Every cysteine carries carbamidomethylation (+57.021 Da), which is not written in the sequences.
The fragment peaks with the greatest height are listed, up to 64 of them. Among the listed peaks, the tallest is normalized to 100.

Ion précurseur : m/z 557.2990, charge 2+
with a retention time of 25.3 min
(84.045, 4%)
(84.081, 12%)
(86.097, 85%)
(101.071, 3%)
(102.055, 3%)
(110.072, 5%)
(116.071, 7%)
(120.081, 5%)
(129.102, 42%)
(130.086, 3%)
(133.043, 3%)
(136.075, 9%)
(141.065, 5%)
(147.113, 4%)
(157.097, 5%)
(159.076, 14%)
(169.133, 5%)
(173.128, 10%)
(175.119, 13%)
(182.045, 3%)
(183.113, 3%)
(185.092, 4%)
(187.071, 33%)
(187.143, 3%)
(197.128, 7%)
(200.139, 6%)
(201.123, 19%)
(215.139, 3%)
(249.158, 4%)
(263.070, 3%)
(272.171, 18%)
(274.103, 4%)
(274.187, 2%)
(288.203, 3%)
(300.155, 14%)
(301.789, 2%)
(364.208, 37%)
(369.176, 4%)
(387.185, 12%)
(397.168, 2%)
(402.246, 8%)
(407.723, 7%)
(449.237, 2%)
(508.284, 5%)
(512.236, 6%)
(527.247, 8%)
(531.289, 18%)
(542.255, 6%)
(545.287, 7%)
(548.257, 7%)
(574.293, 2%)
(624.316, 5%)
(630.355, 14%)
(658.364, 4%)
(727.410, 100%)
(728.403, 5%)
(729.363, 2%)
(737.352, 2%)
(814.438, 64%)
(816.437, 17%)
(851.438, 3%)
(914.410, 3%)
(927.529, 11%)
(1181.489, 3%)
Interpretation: GEISPVEQVR
Confidence: secure, 99%
Next best: n/a
PTMs: none
Molecular formula: C47H80N14O17
Theoretical neutral mass: 1112.5826 Da
Explained intensity: 68%
Protein: Peptidase A1 domain-containing protein (SMACR_07843, A0A8S8ZLD4)
Residues: 475-484
Species: Sordaria macrospora
Precursor neutral mass: 1112.583 Da
Residues the ladder does not order: G1-E2
Ions assigned: y6 727.410 | imm(L/I) 86.097 | y7 814.438 | y6++ 364.208 | b2 187.071 | IS internal 201.123 | y4 531.289 | y5 630.355 | a2 159.076 | b3 300.155 | y1 175.119 | b4 387.185 | y8 927.529 | IS-CO internal 173.128 | y3 402.246 | y7++ 407.723 | PV internal 197.128 | SP-CO internal 157.097 | PV-CO internal 169.133 | b4-H2O 369.176 | SP internal 185.092 | imm(E-H2O) 84.045 | imm(E) 102.055 | IS-H2O internal 183.113 | imm(Q) 101.071 | y2 274.187

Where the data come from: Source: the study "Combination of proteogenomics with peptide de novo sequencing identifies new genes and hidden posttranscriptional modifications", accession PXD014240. The sample under study is from Sordaria macrospora. Experimental condition: strain: R19027 (wild type); genotype: wild type; genome: PRJNA391581; material: mycelium; time: 7 days; medium: BMM liquid medium; method: trypsin digestion, pH 8. Digested with trypsin.